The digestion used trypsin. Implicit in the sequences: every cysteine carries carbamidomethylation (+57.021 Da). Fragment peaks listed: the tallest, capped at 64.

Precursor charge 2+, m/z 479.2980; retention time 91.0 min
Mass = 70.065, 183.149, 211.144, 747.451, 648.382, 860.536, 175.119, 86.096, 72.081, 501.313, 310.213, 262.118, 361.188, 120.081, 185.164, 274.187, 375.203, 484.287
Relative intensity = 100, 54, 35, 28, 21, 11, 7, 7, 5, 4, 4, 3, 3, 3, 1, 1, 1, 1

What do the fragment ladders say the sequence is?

The precursor ion at m/z 479.2980 carries charge 2+, so its neutral mass is 956.581 Da.

y series, C-terminal end first, starting from the mass of water plus a proton (19.018):
y1 175.119: +156.101 = R
y2 274.187: +99.068 = V
y4 501.313: +227.126 = a gap, perhaps A + R, or L/I + N, or Q + V
y5 648.382: +147.069 = F
y6 747.451: +99.069 = V
y7 860.536: +113.085 = L/I
Delta mass, final y ion to intact peptide (MH+): 97.05 = P

b ladder, read from the N-terminal end, beginning with a proton (1.007):
b2 211.144: +210.137 = a gap, perhaps L/I + P
b3 310.213: +99.069 = V

So far the sequence reads PLVF[227.126]VR, with masses in place of the unread parts. L is written for L/I.

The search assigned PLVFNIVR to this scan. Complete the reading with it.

The gap of 227.126 is NI, calculated 227.127.
Total: 956.581 Da calculated, 956.581 Da from the precursor.

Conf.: almost certain
Interpreted peaks: 70.065 = imm(P), 183.149 = a2, 211.144 = b2, 747.451 = y6, 648.382 = y5, 860.536 = y7, 175.119 = y1, 86.096 = imm(L/I), 72.081 = imm(V), 501.313 = y4, 310.213 = b3, 262.118 = internal FN, 361.188 = internal VFN, 120.081 = imm(F), 274.187 = y2, 375.203 = internal FNI, 484.287 = y4-NH3